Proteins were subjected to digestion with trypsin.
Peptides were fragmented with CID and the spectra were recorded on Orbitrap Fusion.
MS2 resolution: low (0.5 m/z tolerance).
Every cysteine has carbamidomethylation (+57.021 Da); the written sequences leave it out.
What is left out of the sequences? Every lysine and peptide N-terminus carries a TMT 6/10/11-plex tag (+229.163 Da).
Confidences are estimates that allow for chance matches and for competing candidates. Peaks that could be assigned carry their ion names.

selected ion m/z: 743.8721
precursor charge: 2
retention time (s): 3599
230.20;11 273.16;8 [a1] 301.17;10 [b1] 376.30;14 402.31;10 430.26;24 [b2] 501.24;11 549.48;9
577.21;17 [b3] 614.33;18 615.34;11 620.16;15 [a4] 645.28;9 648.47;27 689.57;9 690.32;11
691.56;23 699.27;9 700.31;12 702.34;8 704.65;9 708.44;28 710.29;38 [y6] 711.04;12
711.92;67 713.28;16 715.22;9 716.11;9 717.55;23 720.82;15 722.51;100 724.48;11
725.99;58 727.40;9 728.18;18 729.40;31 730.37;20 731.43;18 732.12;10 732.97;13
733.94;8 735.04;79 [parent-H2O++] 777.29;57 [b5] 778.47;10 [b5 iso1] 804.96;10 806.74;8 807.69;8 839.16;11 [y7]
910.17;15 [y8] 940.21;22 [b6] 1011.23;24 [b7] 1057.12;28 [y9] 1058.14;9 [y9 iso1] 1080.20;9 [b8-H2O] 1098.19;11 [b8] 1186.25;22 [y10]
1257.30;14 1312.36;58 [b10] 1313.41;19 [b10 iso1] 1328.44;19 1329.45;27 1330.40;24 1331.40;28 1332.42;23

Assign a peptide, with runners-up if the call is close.
AEFAEYASVDR
Certainty: high, 99%

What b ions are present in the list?
b1, b2, b3, b5, b6, b7, b8 and b10.

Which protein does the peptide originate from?
Phosphoprotein associated with glycosphingolipid-enriched microdomains 1 (PAG1, Q9NWQ8), residues 222 to 232.

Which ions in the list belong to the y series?
y6, y7, y8, y9 and y10.